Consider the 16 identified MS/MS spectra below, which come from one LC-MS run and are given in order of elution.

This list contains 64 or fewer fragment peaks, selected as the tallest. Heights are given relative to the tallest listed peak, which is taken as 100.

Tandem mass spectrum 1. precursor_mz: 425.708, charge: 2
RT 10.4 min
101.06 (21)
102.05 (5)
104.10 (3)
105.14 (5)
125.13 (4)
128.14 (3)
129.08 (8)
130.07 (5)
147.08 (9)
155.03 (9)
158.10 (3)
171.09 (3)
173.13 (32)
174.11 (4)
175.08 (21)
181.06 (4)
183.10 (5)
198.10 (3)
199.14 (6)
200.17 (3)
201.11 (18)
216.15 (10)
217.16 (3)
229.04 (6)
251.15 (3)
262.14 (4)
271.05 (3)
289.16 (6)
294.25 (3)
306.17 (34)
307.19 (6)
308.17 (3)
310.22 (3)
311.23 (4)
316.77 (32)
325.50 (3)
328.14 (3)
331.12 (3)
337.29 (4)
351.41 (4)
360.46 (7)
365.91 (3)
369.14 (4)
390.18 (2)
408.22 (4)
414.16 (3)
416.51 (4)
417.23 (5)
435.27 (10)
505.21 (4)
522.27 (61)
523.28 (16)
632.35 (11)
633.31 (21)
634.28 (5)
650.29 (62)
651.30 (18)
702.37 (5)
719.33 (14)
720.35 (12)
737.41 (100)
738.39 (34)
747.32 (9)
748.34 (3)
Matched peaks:
- imm. M, 104.10
- y1-NH3, 158.10
- a2, 173.13
- y1, 175.08
- b2-H2O, 183.10
- b2, 201.11
- y2-NH3, 289.16
- y2, 306.17
- b3-H2O, 311.23
- y5-H2O++, 316.77
- y3, 435.27
- y4-NH3, 505.21
- y4, 522.27
- y4 iso1, 523.28
- y5-H2O, 632.35
- y5-NH3, 633.31
- y5-NH3 iso1, 634.28
- y5, 650.29
- y5 iso1, 651.30
- y6-H2O, 719.33
- y6, 737.41
- y6 iso1, 738.39
Putative peptide: LSQSEMR (very high)

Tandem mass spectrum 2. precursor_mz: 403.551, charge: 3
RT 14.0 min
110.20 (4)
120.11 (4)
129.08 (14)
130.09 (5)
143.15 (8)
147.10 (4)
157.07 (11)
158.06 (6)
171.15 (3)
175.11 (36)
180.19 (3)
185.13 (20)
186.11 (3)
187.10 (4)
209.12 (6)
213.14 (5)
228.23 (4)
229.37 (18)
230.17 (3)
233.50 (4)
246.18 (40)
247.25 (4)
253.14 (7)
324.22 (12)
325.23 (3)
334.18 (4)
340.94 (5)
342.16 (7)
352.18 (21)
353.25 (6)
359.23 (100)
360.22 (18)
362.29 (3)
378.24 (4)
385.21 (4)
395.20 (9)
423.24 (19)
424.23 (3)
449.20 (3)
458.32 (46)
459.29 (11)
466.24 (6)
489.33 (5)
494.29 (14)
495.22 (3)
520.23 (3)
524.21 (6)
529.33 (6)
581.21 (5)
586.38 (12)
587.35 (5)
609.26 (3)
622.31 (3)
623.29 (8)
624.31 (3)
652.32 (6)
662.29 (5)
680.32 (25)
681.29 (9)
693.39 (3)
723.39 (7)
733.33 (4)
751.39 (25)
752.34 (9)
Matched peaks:
- y1-H2O, 157.07
- y1, 175.11
- a2, 187.10
- y2, 246.18
- a3, 324.22
- b3-H2O, 334.18
- b3, 352.18
- b3 iso1, 353.25
- y3, 359.23
- y3 iso1, 360.22
- a4, 395.20
- b4, 423.24
- b4 iso1, 424.23
- y4, 458.32
- y4 iso1, 459.29
- b5, 494.29
- b5 iso1, 495.22
- y5, 529.33
- y6, 586.38
- y6 iso1, 587.35
- b6, 623.29
- b6 iso1, 624.31
- b7-H2O, 662.29
- b7, 680.32
- b7 iso1, 681.29
- b8-H2O, 733.33
- b8, 751.39
- b8 iso1, 752.34
Putative peptide: VDHAAEGAVLAR (very high)

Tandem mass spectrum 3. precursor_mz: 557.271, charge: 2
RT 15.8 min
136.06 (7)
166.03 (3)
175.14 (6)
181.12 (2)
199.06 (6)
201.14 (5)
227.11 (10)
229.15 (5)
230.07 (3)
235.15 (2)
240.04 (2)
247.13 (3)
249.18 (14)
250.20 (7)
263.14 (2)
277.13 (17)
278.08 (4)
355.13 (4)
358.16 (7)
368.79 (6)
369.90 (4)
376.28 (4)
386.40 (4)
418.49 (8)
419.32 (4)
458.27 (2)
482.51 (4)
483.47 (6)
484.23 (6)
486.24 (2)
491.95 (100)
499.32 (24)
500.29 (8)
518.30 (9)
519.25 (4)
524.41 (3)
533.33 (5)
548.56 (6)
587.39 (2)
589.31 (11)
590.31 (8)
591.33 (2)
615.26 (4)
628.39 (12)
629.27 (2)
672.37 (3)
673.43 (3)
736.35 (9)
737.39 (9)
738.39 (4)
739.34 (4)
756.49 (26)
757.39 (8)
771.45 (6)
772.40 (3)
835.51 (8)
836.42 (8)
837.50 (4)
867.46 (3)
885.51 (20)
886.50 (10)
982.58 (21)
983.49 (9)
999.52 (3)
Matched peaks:
- y1, 175.14
- a2, 201.14
- b2, 229.15
- b3, 358.16
- a4, 458.27
- b4, 486.24
- y8++, 491.95
- y4, 499.32
- y4 iso1, 500.29
- b5, 615.26
- y5, 628.39
- y5 iso1, 629.27
- y6, 756.49
- y6 iso1, 757.39
- y7-H2O, 867.46
- y7, 885.51
- y7 iso1, 886.50
- y8, 982.58
- y8 iso1, 983.49
Putative peptide: MPEQEPNIR (very high)

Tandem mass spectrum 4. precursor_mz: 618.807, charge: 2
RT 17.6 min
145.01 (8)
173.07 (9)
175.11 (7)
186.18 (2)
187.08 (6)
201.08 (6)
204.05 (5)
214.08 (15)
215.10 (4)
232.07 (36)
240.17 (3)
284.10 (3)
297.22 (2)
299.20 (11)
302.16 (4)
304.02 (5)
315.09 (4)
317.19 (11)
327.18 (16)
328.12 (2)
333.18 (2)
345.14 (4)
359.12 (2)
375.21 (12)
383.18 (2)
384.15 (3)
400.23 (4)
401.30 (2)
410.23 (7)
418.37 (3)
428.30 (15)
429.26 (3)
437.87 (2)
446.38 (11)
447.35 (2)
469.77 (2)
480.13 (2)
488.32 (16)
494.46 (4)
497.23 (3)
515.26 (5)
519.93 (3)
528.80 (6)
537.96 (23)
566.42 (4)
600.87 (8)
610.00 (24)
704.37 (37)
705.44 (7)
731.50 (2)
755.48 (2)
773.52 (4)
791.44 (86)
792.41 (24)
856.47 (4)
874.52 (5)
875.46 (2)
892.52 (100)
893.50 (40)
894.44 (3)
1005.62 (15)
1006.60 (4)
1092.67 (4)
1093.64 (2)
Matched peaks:
- b2, 145.01
- y1, 175.11
- a3, 204.05
- b3-H2O, 214.08
- b3, 232.07
- a4, 317.19
- b4-H2O, 327.18
- b4, 345.14
- y3, 375.21
- b5-H2O, 428.30
- b5, 446.38
- b5 iso1, 447.35
- y4, 488.32
- b6-H2O, 515.26
- y10-H2O++, 537.96
- prec-H2O++, 610.00
- y6, 704.37
- y6 iso1, 705.44
- y7, 791.44
- y7 iso1, 792.41
- y8-H2O, 874.52
- y8, 892.52
- y8 iso1, 893.50
- y9, 1005.62
- y9 iso1, 1006.60
- y10, 1092.67
- y10 iso1, 1093.64
Putative peptide: SGSLTSSELAER (very high)

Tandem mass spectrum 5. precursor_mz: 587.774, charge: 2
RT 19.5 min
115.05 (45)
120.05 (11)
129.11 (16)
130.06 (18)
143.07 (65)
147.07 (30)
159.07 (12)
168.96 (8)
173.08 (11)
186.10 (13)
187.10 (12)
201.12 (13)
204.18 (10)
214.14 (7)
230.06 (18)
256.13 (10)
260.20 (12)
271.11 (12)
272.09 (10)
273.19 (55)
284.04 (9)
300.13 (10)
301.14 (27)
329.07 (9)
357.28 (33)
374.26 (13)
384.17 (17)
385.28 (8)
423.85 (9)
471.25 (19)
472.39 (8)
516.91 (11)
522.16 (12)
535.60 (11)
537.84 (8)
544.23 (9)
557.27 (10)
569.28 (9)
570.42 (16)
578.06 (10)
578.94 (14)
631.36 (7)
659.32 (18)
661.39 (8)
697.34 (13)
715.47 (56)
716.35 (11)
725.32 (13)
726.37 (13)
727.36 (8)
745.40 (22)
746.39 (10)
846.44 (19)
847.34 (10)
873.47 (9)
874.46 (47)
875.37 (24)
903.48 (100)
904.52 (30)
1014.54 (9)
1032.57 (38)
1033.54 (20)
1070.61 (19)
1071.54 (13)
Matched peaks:
- a2, 115.05
- y1-H2O, 129.11
- y1-NH3, 130.06
- b2, 143.07
- y1, 147.07
- y2, 260.20
- a4, 301.14
- b4, 329.07
- y3, 357.28
- y7++, 423.85
- y4, 471.25
- y4 iso1, 472.39
- y9++, 516.91
- y5-NH3, 569.28
- prec-H2O++, 578.94
- y6-H2O, 697.34
- y6, 715.47
- y6 iso1, 716.35
- y7, 846.44
- y7 iso1, 847.34
- y8, 903.48
- y8 iso1, 904.52
- y9-H2O, 1014.54
- y9, 1032.57
- y9 iso1, 1033.54
Putative peptide: AAEGMEDNPLK (very high)

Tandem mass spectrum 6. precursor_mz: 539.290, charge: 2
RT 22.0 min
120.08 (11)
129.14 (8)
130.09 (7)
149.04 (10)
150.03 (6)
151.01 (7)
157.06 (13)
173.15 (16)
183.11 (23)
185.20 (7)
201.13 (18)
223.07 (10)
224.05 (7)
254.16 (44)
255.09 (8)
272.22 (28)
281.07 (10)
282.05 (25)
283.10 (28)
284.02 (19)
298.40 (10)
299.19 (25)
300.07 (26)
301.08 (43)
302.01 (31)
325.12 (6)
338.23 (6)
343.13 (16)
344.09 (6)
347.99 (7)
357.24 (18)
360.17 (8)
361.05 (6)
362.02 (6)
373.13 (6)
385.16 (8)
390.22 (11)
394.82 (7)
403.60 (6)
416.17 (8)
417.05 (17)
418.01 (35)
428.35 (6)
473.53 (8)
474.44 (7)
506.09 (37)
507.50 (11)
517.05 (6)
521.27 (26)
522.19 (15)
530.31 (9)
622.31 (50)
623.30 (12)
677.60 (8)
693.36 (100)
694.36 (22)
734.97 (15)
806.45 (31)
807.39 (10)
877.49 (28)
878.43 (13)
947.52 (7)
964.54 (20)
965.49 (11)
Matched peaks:
- y1-H2O, 157.06
- a2, 173.15
- b2-H2O, 183.11
- b2, 201.13
- b3-H2O, 254.16
- b3, 272.22
- y6-H2O++, 338.23
- a4, 357.24
- y3-NH3, 373.13
- b4, 385.16
- y3, 390.22
- y7-H2O++, 394.82
- a5, 428.35
- y4, 521.27
- prec-H2O++, 530.31
- y5, 622.31
- y5 iso1, 623.30
- y6, 693.36
- y6 iso1, 694.36
- y7, 806.45
- y7 iso1, 807.39
- y8, 877.49
- y8 iso1, 878.43
- y9-NH3, 947.52
- y9, 964.54
- y9 iso1, 965.49
Putative peptide: LSAIATMTNR (very high)

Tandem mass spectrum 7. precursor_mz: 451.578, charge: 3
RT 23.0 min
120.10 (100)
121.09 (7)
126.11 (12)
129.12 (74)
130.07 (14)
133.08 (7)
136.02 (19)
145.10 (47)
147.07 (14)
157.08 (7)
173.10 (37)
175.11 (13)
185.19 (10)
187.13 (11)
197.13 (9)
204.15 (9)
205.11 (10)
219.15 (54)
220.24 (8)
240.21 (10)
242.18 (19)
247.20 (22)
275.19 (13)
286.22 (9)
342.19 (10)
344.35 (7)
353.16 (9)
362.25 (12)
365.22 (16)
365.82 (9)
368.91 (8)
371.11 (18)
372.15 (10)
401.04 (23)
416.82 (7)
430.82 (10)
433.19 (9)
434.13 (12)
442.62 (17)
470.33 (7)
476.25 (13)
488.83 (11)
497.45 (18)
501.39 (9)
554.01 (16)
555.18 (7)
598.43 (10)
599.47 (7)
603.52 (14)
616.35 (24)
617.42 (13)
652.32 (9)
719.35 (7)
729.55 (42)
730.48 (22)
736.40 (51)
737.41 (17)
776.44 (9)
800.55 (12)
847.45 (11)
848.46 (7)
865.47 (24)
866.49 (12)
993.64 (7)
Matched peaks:
- imm. F, 120.10
- y1-H2O, 129.12
- imm. Y, 136.02
- y1, 147.07
- y2-NH3, 187.13
- y2, 204.15
- a2, 219.15
- b2, 247.20
- y3, 275.19
- y4-H2O, 344.35
- y4, 362.25
- y7++, 368.91
- y8++, 433.19
- b4-H2O, 470.33
- y5, 476.25
- y9++, 497.45
- y10++, 554.01
- y11++, 603.52
- y7-NH3, 719.35
- y7, 736.40
- y7 iso1, 737.41
- y8-H2O, 847.45
- y8, 865.47
- y8 iso1, 866.49
- y9, 993.64
Putative peptide: FVLKEPYNSAGK (very high)

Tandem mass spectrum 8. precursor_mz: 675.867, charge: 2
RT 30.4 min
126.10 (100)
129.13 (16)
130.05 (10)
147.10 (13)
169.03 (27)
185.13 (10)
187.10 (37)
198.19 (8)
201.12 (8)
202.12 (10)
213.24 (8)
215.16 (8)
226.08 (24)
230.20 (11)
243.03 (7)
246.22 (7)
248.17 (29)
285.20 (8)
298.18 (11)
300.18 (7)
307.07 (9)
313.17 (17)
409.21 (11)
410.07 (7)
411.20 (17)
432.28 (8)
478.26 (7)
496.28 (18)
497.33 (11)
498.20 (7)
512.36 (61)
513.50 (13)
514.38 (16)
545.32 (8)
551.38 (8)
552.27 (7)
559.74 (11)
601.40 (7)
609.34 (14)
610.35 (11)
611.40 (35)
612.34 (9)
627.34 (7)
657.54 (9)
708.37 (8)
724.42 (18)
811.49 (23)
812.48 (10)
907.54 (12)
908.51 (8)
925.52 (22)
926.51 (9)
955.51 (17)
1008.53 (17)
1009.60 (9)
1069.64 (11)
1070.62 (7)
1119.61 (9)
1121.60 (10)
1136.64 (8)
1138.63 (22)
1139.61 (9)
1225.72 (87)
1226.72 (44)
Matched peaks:
- y1-H2O, 129.13
- y1, 147.10
- a2, 187.10
- b2-NH3, 198.19
- b2, 215.16
- y2, 246.22
- y4, 432.28
- y5, 545.32
- y6, 708.37
- y8, 907.54
- y8 iso1, 908.51
- y9, 1008.53
- y9 iso1, 1009.60
- y10-NH3, 1119.61
- y10, 1136.64
Putative peptide: TLQTAQYIADVK (high)

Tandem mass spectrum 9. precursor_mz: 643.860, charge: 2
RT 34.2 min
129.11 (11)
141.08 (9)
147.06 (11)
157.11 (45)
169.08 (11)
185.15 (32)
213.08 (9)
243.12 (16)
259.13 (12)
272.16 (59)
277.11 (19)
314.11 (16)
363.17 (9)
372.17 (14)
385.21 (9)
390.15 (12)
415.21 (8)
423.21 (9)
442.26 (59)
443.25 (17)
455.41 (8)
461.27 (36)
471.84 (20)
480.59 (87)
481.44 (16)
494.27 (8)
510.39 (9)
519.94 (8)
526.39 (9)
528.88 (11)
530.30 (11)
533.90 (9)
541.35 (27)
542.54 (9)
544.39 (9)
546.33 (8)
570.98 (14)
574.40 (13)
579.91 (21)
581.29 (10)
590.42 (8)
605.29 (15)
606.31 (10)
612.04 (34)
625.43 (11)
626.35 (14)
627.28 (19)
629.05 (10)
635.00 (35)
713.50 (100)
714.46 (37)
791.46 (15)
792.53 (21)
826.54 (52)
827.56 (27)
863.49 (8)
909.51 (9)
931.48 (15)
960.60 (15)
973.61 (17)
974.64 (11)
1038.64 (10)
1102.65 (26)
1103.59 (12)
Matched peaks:
- a2 or y1-H2O, 157.11
- b2, 185.15
- y2, 272.16
- b3, 314.11
- y3, 385.21
- y4, 442.26
- b4, 461.27
- y5, 541.35
- y5 iso1, 542.54
- a5, 546.33
- b5, 574.40
- y6-NH3, 625.43
- b6-H2O, 627.28
- prec-H2O++, 635.00
- y7, 713.50
- y7 iso1, 714.46
- y8, 826.54
- y8 iso1, 827.56
- y9, 973.61
- y9 iso1, 974.64
- y10, 1102.65
- y10 iso1, 1103.59
Putative peptide: AIEM(+15.99)IATVGIPR (very high)

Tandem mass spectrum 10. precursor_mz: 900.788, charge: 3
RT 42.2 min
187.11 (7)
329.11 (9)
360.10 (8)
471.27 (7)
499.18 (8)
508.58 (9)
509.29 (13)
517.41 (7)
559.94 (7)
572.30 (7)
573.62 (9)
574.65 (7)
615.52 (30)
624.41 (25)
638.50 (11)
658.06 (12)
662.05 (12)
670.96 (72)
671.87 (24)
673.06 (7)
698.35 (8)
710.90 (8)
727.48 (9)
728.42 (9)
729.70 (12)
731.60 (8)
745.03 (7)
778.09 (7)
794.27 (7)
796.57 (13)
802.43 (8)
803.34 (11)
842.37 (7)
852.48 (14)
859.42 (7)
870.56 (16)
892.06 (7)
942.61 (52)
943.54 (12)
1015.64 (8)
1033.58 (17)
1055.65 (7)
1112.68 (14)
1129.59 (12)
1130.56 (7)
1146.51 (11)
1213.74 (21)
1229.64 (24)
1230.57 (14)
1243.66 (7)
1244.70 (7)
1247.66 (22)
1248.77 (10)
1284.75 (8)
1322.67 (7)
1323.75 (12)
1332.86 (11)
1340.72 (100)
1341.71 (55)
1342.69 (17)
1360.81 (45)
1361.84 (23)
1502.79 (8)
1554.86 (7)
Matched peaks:
- a2, 187.11
- b3, 329.11
- y9++ or b9-H2O++, 508.58
- y5, 509.29
- b9++, 517.41
- b11-H2O++, 615.52
- b11++, 624.41
- y6, 638.50
- y13-H2O++, 662.05
- y13++, 670.96
- b6, 698.35
- y14++, 727.48
- b13++, 729.70
- y8, 852.48
- b8, 870.56
- y18-H2O++, 942.61
- y9, 1015.64
- b9, 1033.58
- y10-NH3, 1055.65
- y11, 1129.59
- y11 iso1, 1130.56
- b10, 1146.51
- b11-H2O, 1229.64
- b11-H2O iso1, 1230.57
- b11, 1247.66
- b11 iso1, 1248.77
- y13-H2O, 1322.67
- y13, 1340.72
- y13 iso1, 1341.71
- b12, 1360.81
- b12 iso1, 1361.84
- y15, 1554.86
Putative peptide: DVNVNRTAYLTLPNGGYTLESSTSK (very high)

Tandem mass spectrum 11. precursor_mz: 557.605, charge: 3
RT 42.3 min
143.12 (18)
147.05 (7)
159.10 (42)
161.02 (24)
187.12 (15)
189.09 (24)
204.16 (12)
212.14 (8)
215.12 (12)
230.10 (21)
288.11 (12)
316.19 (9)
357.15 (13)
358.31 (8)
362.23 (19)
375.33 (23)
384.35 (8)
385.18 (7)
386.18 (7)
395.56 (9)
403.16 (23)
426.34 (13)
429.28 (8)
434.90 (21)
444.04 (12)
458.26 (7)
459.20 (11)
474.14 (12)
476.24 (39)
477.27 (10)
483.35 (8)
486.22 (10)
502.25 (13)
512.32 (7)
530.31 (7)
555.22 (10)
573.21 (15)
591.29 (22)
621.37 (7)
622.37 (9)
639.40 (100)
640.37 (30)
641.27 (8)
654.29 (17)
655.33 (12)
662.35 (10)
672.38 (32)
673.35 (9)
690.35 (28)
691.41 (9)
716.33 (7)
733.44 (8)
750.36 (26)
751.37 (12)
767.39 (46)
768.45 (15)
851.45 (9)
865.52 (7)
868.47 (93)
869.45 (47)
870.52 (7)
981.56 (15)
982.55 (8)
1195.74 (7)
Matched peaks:
- y1, 147.05
- imm. W, 159.10
- y2-NH3, 187.12
- b2, 189.09
- y2, 204.16
- b3-H2O, 357.15
- y4, 362.23
- b3 or y7-H2O++, 375.33
- y7++, 384.35
- y8++, 434.90
- y5-NH3 or b4-NH3, 459.20
- y5 or b4, 476.24
- b5-H2O, 573.21
- b5, 591.29
- y6-H2O, 621.37
- y6-NH3, 622.37
- y6, 639.40
- y6 iso1, 640.37
- a6, 662.35
- b6-H2O, 672.38
- b6-H2O iso1, 673.35
- b6, 690.35
- b6 iso1, 691.41
- y7-NH3, 750.36
- y7-NH3 iso1, 751.37
- y7, 767.39
- y7 iso1, 768.45
- y8-NH3, 851.45
- y8, 868.47
- y8 iso1, 869.45
- y9, 981.56
- y9 iso1, 982.55
Putative peptide: STWTDVITQYNGTGK (very high)

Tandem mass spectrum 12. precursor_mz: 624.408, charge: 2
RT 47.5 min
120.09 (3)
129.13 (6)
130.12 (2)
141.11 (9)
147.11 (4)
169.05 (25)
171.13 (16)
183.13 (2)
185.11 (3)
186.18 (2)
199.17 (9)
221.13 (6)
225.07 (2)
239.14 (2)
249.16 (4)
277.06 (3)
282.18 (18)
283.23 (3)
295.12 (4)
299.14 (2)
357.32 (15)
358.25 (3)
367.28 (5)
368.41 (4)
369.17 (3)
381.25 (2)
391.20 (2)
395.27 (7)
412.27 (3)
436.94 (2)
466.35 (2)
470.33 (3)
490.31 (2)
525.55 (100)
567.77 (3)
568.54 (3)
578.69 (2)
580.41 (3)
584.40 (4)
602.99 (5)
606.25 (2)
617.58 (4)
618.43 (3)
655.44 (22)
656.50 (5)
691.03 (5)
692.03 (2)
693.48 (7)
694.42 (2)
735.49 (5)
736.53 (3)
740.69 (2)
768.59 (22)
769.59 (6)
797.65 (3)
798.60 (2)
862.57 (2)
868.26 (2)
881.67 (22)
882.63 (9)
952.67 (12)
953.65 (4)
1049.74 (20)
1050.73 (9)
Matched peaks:
- y1-H2O, 129.13
- y1, 147.11
- a2, 171.13
- b2, 199.17
- y3, 357.32
- y3 iso1, 358.25
- b4, 367.28
- y4, 470.33
- y10++, 525.55
- y5, 584.40
- y6, 655.44
- y6 iso1, 656.50
- y7, 768.59
- y7 iso1, 769.59
- y8, 881.67
- y8 iso1, 882.63
- y9, 952.67
- y9 iso1, 953.65
- y10, 1049.74
- y10 iso1, 1050.73
Putative peptide: VVPALIANIPIK (very high)

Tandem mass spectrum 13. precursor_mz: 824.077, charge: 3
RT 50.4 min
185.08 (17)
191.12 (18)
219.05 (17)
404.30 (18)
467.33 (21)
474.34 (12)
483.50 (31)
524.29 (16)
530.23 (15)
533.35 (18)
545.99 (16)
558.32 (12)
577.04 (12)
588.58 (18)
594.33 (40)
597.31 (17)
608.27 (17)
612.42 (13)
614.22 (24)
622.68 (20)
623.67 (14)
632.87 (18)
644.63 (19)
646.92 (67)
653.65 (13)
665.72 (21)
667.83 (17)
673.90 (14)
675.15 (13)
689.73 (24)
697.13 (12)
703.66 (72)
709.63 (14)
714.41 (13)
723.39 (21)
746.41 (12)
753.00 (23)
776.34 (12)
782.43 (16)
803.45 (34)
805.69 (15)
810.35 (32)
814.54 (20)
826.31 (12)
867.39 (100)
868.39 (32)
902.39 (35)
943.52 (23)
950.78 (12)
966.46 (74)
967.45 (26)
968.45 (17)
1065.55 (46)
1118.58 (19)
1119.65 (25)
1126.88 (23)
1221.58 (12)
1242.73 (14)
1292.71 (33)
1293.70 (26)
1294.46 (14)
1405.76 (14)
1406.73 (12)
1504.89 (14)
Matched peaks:
- a2, 191.12
- b2, 219.05
- y11++, 533.35
- y6, 594.33
- b12++, 646.92
- y21+++, 697.13
- b13++, 703.66
- y7, 723.39
- b14++, 753.00
- y8, 810.35
- b7, 826.31
- y9, 867.39
- y9 iso1, 868.39
- y10, 966.46
- y11, 1065.55
- y22++, 1126.88
- b11, 1221.58
- b12, 1292.71
- b12 iso1, 1293.70
- b13, 1405.76
- b13 iso1, 1406.73
- b14, 1504.89
Putative peptide: AFYESDLKGPIALVVGSEGEGM(+15.99)GK (high)

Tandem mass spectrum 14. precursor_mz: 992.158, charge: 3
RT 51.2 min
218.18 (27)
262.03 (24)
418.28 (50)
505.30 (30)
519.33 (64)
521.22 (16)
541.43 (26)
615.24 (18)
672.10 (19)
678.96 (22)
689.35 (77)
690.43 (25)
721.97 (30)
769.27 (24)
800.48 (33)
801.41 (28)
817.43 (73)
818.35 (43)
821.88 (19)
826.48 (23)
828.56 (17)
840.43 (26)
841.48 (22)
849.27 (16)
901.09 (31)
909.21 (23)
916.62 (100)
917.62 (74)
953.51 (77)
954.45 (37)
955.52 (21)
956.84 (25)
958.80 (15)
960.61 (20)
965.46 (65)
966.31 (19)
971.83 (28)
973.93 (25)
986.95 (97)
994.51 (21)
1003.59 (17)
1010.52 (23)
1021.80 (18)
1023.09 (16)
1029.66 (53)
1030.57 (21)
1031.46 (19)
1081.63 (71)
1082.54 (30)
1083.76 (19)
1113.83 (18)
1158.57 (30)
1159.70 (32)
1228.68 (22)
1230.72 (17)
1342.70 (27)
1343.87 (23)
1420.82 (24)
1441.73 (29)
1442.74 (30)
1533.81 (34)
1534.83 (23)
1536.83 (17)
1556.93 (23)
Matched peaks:
- y2, 218.18
- y4, 418.28
- y5, 519.33
- b11++, 541.43
- b13++, 672.10
- y7, 689.35
- y7 iso1, 690.43
- b7 or b15-H2O++, 769.27
- y8-NH3, 800.48
- y8, 817.43
- y8 iso1, 818.35
- b16-H2O++, 826.48
- b8, 840.43
- b17++, 909.21
- y9, 916.62
- y9 iso1, 917.62
- b9, 953.51
- b9 iso1, 954.45
- b18++ or y18-H2O++, 973.93
- b10, 1010.52
- y10, 1029.66
- y10 iso1, 1030.57
- b11, 1081.63
- b11 iso1, 1082.54
- y11, 1158.57
- b12 or b23++, 1228.68
- b13, 1342.70
- b14, 1441.73
- b14 iso1, 1442.74
- y14, 1533.81
- y14 iso1, 1534.83
Putative peptide: KAYEGGYAIGAFNVNNM(+15.99)EIVQGITEAAK (very high)

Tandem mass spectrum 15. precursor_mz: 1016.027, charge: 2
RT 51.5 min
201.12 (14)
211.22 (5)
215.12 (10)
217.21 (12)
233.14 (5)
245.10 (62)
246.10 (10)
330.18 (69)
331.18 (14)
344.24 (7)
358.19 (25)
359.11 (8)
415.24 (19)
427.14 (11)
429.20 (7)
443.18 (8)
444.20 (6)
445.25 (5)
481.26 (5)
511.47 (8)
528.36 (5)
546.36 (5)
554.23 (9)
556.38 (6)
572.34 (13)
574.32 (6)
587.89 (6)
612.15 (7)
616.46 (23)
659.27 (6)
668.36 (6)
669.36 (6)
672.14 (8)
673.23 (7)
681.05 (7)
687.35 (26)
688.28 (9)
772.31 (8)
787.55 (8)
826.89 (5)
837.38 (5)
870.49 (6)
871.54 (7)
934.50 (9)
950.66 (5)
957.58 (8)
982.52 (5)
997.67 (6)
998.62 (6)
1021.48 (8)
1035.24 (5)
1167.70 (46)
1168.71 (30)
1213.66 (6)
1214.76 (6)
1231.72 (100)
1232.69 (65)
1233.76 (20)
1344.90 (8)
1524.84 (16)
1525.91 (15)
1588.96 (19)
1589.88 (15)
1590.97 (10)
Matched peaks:
- y2-NH3, 201.12
- b2, 215.12
- b3, 330.18
- a4, 415.24
- b4, 443.18
- y10++, 511.47
- y12++, 616.46
- a6, 659.27
- b6, 687.35
- b6 iso1, 688.28
- y9, 934.50
- y18-H2O++, 957.58
- a9, 982.52
- y10, 1021.48
- y12-H2O, 1213.66
- y12, 1231.72
- y12 iso1, 1232.69
- y13, 1344.90
- y15, 1588.96
- y15 iso1, 1589.88
Putative peptide: VDDIPFIPLSGLM(+15.99)GDNLAK (very high)

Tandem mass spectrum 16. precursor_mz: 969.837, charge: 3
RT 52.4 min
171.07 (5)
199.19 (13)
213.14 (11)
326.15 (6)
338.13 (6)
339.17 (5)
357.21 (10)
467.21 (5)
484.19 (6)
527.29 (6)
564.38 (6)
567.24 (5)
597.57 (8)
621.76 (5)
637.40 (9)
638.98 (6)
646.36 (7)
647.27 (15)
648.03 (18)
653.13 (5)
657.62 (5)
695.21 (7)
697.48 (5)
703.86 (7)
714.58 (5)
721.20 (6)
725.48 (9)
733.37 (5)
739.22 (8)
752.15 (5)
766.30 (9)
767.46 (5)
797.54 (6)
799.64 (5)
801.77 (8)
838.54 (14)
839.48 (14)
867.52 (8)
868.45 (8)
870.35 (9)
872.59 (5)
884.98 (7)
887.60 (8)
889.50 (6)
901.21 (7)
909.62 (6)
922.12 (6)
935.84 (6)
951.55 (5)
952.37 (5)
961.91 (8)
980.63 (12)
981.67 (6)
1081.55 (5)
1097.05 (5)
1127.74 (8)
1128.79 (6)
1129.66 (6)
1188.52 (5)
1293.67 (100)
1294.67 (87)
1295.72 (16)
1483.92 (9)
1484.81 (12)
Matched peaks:
- b2, 199.19
- y2, 338.13
- y3, 467.21
- b5, 484.19
- b6, 597.57
- y5, 637.40
- y11++, 647.27
- a7, 697.48
- b7, 725.48
- y6, 766.30
- y6 iso1, 767.46
- b8, 838.54
- y7, 867.52
- b9, 909.62
- y8-NH3, 951.55
- b10, 980.63
- b10 iso1, 981.67
- y9, 1081.55
- b11, 1127.74
- b11 iso1, 1128.79
- y11, 1293.67
- y11 iso1, 1294.67
- b15-H2O, 1483.92
- b15-NH3, 1484.81
Putative peptide: VVIDGIQIAAFSDATIPDITTEAVEYR (very high)

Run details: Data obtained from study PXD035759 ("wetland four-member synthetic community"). Sample conditions: organism: Ruminiclostridium cellulolyticum + Desulfovibrio vulgaris + Methanospirillum hungatei + Methanosaeta concilii; strain: H10 + Hildenborough + JF-1 + GP6; material: cells (quad-culture cell pellet); medium: modified VM medium with 10 g/L cellulose. Digest: trypsin. The measurements used LTQ Orbitrap Elite as the mass spectrometer and HCD for fragmentation. Fragment masses are of low resolution, good to about 0.5 m/z.